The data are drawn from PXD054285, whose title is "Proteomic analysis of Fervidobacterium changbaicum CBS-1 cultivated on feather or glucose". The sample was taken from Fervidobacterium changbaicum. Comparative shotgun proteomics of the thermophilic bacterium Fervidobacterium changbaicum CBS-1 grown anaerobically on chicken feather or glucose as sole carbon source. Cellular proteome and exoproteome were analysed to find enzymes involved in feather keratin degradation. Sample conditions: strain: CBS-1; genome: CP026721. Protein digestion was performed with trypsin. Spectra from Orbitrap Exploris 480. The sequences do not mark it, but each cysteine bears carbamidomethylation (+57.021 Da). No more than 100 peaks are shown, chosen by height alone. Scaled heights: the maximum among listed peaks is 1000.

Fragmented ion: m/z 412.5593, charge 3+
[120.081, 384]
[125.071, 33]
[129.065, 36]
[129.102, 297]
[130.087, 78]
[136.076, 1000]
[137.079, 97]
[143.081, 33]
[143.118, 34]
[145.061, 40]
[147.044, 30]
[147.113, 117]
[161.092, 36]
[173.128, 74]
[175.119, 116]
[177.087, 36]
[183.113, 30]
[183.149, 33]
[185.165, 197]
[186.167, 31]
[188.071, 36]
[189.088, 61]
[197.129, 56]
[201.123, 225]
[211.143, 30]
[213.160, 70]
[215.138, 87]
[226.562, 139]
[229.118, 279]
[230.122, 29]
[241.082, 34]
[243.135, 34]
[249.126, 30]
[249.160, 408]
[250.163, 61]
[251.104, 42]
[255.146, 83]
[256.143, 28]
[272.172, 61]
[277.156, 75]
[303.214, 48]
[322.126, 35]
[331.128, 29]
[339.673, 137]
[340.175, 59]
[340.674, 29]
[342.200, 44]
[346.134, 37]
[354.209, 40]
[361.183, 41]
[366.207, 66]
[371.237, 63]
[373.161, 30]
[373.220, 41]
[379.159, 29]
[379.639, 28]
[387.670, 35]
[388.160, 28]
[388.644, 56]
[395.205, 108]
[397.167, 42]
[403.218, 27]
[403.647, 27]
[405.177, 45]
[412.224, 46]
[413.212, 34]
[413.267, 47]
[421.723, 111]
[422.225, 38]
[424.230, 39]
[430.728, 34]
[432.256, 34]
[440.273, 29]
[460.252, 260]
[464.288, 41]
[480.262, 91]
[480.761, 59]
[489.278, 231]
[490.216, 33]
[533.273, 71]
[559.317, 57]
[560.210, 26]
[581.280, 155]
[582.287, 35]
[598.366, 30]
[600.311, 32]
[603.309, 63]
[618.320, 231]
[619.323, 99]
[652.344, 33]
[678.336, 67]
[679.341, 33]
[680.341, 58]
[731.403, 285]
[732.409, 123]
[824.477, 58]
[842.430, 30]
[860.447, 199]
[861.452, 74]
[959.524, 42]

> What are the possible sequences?
YIVEIQ(deam)GERK, secure

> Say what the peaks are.
129.102 = y1-H2O; 130.087 = y1-NH3; 136.076 = immonium Y; 137.079 = immonium Y 13C; 147.113 = y1; 249.160 = a2; 250.163 = a2 13C; 277.156 = b2; 303.214 = y2; 342.200 = int. IVE; 366.207 = y6^2+; 421.723 = y7-H2O^2+; 422.225 = y7-H2O^2+ 13C; 430.728 = y7^2+; 432.256 = y3; 480.262 = y8^2+; 480.761 = y8^2+ 13C; 489.278 = y4; 600.311 = y5-H2O; 618.320 = y5; 619.323 = y5 13C; 731.403 = y6; 732.409 = y6 13C; 842.430 = y7-H2O; 860.447 = y7; 861.452 = y7 13C; 959.524 = y8

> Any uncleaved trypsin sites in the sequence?
Uncut after R9; total 1.